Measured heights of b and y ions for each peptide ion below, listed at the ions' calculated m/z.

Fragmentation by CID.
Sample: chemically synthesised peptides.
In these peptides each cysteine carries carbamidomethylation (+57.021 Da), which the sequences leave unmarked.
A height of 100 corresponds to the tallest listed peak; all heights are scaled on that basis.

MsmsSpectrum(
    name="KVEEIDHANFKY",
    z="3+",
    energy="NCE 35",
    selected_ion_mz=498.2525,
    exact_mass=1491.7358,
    masses=np.array([182.081, 228.171, 229.126, 310.176, 357.213, 357.687, 390.195, 426.217, 447.709, 457.245, 461.735, 486.256, 504.251, 518.757, 568.772, 571.287, 592.291, 599.340, 633.293, 642.325, 656.338, 682.828, 714.367, 779.383, 851.426, 894.410, 922.463, 1036.506, 1183.574]),
    heights=np.array([33, 3, 1, 5, 3, 2, 26, 35, 6, 6, 2, 77, 2, 12, 16, 13, 40, 3, 54, 26, 63, 100, 14, 4, 3, 3, 2, 3, 7]),
    annotation=["y(1)", "b(2)", "y(3) 2+", "y(2)", "b(3)", "b(6) 2+", "y(6) 2+", "b(7) 2+", "y(7) 2+", "y(3)", "b(8) 2+", "b(4)", "y(8) 2+", "b(9) 2+", "y(9) 2+", "y(4)", "b(10) 2+", "b(5)", "y(10) 2+", "y(5)", "b(11) 2+", "y(11) 2+", "b(6)", "y(6)", "b(7)", "y(7)", "b(8)", "b(9)", "b(10)"]
)

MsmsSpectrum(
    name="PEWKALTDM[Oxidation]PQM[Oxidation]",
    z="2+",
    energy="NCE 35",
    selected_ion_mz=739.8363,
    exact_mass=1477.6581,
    masses=np.array([227.103, 294.112, 363.203, 391.165, 413.182, 413.727, 471.240, 533.749, 538.200, 541.277, 544.758, 593.284, 612.314, 626.789, 653.227, 657.313, 691.310, 725.398, 754.275, 826.446, 867.359, 938.396, 941.473, 1066.491, 1088.508, 1185.561, 1252.570, 1313.620, 1381.613]),
    heights=np.array([6, 5, 1, 100, 20, 4, 4, 5, 47, 29, 6, 12, 23, 21, 43, 93, 23, 87, 45, 46, 26, 42, 86, 12, 87, 7, 15, 14, 1]),
    annotation=["b(2)", "y(2)", "b(6) 2+", "y(3)", "b(3)", "b(7) 2+", "b(8) 2+", "y(9) 2+", "y(4)", "b(4)", "b(9) 2+", "b(10) 2+", "b(5)", "y(10) 2+", "y(5)", "b(11) 2+", "y(11) 2+", "b(6)", "y(6)", "b(7)", "y(7)", "y(8)", "b(8)", "y(9)", "b(9)", "b(10)", "y(10)", "b(11)", "y(11)"]
)

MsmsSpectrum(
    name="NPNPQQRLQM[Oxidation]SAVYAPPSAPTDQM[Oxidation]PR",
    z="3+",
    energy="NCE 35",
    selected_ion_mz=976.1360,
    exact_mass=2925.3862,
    masses=np.array([547.266, 558.261, 606.788, 642.306, 691.336, 723.838, 740.870, 773.372, 808.891, 822.402, 835.417, 857.920, 860.393, 906.446, 931.430, 948.501, 954.973, 1018.462, 1034.007, 1115.515, 1212.568, 1283.605, 1301.131, 1446.668, 1480.733, 1643.796, 1714.833]),
    heights=np.array([3, 1, 64, 3, 6, 2, 14, 1, 7, 19, 2, 100, 12, 7, 3, 2, 4, 3, 9, 7, 76, 6, 1, 4, 2, 1, 15]),
    annotation=["y(4)", "y(10) 2+", "y(11) 2+", "y(12) 2+", "b(12) 2+", "y(13) 2+", "b(13) 2+", "y(14) 2+", "y(15) 2+", "b(14) 2+", "b(7)", "b(15) 2+", "y(7)", "b(16) 2+", "y(8)", "b(8)", "b(17) 2+", "y(9)", "b(19) 2+", "y(10)", "y(11)", "y(12)", "y(23) 2+", "y(13)", "b(13)", "b(14)", "b(15)"]
)

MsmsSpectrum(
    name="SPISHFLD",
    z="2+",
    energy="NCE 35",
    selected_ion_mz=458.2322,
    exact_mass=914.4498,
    masses=np.array([134.045, 185.092, 247.129, 261.637, 298.176, 335.171, 366.190, 385.208, 391.713, 394.197, 414.716, 522.267, 531.256, 618.288, 669.336, 731.372, 782.420, 828.425]),
    heights=np.array([5, 8, 11, 7, 7, 19, 17, 3, 100, 5, 51, 9, 4, 31, 31, 29, 40, 1]),
    annotation=["y(1)", "b(2)", "y(2)", "b(5) 2+", "b(3)", "b(6) 2+", "y(6) 2+", "b(4)", "b(7) 2+", "y(3)", "y(7) 2+", "b(5)", "y(4)", "y(5)", "b(6)", "y(6)", "b(7)", "y(7)"]
)

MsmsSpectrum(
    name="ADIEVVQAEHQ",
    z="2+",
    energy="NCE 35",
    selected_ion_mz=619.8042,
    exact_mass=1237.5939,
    masses=np.array([284.135, 300.155, 413.178, 429.198, 470.230, 484.215, 526.772, 528.266, 546.770, 584.286, 612.274, 627.335, 711.342, 755.393, 810.410, 826.430, 939.453, 955.473, 1052.537, 1092.532]),
    heights=np.array([35, 7, 23, 25, 3, 72, 23, 84, 25, 5, 26, 23, 100, 44, 41, 31, 28, 61, 3, 23]),
    annotation=["y(2)", "b(3)", "y(3)", "b(4)", "y(8) 2+", "y(4)", "y(9) 2+", "b(5)", "b(10) 2+", "y(10) 2+", "y(5)", "b(6)", "y(6)", "b(7)", "y(7)", "b(8)", "y(8)", "b(9)", "y(9)", "b(10)"]
)

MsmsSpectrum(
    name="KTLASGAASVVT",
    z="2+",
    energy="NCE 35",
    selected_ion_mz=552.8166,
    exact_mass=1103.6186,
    masses=np.array([219.134, 405.234, 414.271, 443.753, 476.271, 493.287, 501.303, 604.330, 629.362, 691.362, 700.399, 762.399, 787.431, 886.499, 985.568]),
    heights=np.array([9, 2, 7, 21, 2, 100, 3, 1, 4, 3, 6, 2, 5, 50, 11]),
    annotation=["y(2)", "y(4)", "b(4)", "b(10) 2+", "y(5)", "b(11) 2+", "b(5)", "y(7)", "b(7)", "y(8)", "b(8)", "y(9)", "b(9)", "b(10)", "b(11)"]
)

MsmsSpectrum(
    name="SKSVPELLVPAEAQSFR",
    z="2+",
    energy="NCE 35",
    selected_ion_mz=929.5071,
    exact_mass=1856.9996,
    masses=np.array([402.235, 453.227, 537.278, 608.315, 628.330, 728.893, 737.358, 741.414, 768.917, 778.428, 808.395, 821.944, 854.498, 905.448, 953.567, 1004.516, 1117.600, 1230.684, 1250.699, 1321.736, 1359.727, 1449.795, 1456.779, 1555.848, 1642.880, 1683.895]),
    heights=np.array([7, 3, 1, 6, 2, 7, 3, 6, 1, 2, 2, 3, 14, 97, 31, 31, 23, 9, 3, 1, 2, 1, 100, 3, 6, 1]),
    annotation=["b(4)", "y(8) 2+", "y(4)", "y(5)", "b(6)", "y(13) 2+", "y(6)", "b(7)", "b(15) 2+", "y(14) 2+", "y(7)", "y(15) 2+", "b(8)", "y(8)", "b(9)", "y(9)", "y(10)", "y(11)", "b(12)", "b(13)", "y(12)", "b(14)", "y(13)", "y(14)", "y(15)", "b(16)"]
)

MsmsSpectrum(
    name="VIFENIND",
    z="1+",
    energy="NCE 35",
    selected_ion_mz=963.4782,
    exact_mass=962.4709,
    masses=np.array([360.228, 475.215, 489.271, 603.314, 604.257, 716.398, 751.326, 830.441]),
    heights=np.array([2, 8, 6, 34, 7, 100, 35, 34]),
    annotation=["b(3)", "y(4)", "b(4)", "b(5)", "y(5)", "b(6)", "y(6)", "b(7)"]
)

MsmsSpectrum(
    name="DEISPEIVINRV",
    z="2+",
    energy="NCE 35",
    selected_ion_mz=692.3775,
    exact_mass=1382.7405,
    masses=np.array([245.077, 358.161, 445.193, 470.285, 501.314, 513.801, 542.246, 570.343, 600.383, 633.838, 634.864, 671.288, 713.467, 784.372, 842.509, 883.441, 939.562, 1026.594, 1139.678]),
    heights=np.array([16, 19, 35, 23, 29, 17, 2, 40, 36, 17, 5, 15, 12, 22, 3, 20, 100, 58, 10]),
    annotation=["b(2)", "b(3)", "b(4)", "y(8) 2+", "y(4)", "y(9) 2+", "b(5)", "y(10) 2+", "y(5)", "b(11) 2+", "y(11) 2+", "b(6)", "y(6)", "b(7)", "y(7)", "b(8)", "y(8)", "y(9)", "y(10)"]
)

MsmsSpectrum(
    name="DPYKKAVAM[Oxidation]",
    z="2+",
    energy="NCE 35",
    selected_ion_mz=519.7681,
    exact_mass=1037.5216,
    masses=np.array([166.053, 237.090, 376.150, 413.728, 437.245, 462.255, 535.291, 663.386, 802.446, 826.449, 873.483]),
    heights=np.array([2, 2, 1, 7, 1, 100, 2, 3, 2, 1, 2]),
    annotation=["y(1)", "y(2)", "b(3)", "y(7) 2+", "b(8) 2+", "y(8) 2+", "y(5)", "y(6)", "b(7)", "y(7)", "b(8)"]
)

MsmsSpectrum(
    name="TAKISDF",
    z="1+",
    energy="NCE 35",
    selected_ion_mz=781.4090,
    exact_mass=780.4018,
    masses=np.array([281.113, 301.187, 368.145, 414.271, 481.229, 501.303, 609.324, 616.330, 680.361]),
    heights=np.array([2, 15, 1, 82, 4, 29, 47, 100, 2]),
    annotation=["y(2)", "b(3)", "y(3)", "b(4)", "y(4)", "b(5)", "y(5)", "b(6)", "y(6)"]
)

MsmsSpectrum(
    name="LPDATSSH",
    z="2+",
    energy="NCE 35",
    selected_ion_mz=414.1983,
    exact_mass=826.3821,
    masses=np.array([156.077, 211.144, 326.171, 330.141, 357.656, 397.208, 431.188, 502.226, 617.253, 714.305]),
    heights=np.array([3, 6, 3, 2, 100, 2, 4, 5, 22, 11]),
    annotation=["y(1)", "b(2)", "b(3)", "y(3)", "y(7) 2+", "b(4)", "y(4)", "y(5)", "y(6)", "y(7)"]
)